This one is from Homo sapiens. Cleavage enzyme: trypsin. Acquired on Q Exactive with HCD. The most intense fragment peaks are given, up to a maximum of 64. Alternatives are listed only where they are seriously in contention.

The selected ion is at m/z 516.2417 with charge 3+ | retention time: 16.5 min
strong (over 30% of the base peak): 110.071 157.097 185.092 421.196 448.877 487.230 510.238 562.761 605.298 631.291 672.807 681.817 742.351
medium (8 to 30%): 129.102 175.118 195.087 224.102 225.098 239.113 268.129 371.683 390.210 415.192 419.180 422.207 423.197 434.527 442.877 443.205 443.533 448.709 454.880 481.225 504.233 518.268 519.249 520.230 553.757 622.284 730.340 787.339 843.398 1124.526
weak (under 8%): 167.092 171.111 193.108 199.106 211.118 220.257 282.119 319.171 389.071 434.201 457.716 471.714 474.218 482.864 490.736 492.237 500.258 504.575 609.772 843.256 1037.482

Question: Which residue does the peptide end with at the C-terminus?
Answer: R, that is, arginine.

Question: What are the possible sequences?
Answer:
  SPTHSGHTHSQAGSR (confidence 99%)

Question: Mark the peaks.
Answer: 110.071 -> H immonium, 157.097 -> a2, 167.092 -> internal GH-CO, 171.111 -> internal PT-CO, 175.118 -> y1, 185.092 -> b2, 195.087 -> internal GH, 199.106 -> internal PT, 211.118 -> internal TH-CO, 225.098 -> internal HS, 239.113 -> internal TH, 268.129 -> b3-H2O, 282.119 -> internal HSG, 319.171 -> y3, 371.683 -> y7++, 390.210 -> y4, 419.180 -> internal HSGH, 421.196 -> y12+++, 422.207 -> y8++, 423.197 -> b4, 454.880 -> y13+++, 471.714 -> b9++, 487.230 -> y14+++, 490.736 -> y9++, 500.258 -> y5-H2O, 510.238 -> b5, 518.268 -> y5, 519.249 -> y10++, 553.757 -> y11-H2O++, 562.761 -> y11++, 605.298 -> y6, 622.284 -> y12-H2O++, 631.291 -> y12++, 672.807 -> y13-H2O++, 681.817 -> y13++, 730.340 -> y14++, 742.351 -> y7, 787.339 -> b8-H2O, 843.398 -> y8, 1037.482 -> y10, 1124.526 -> y11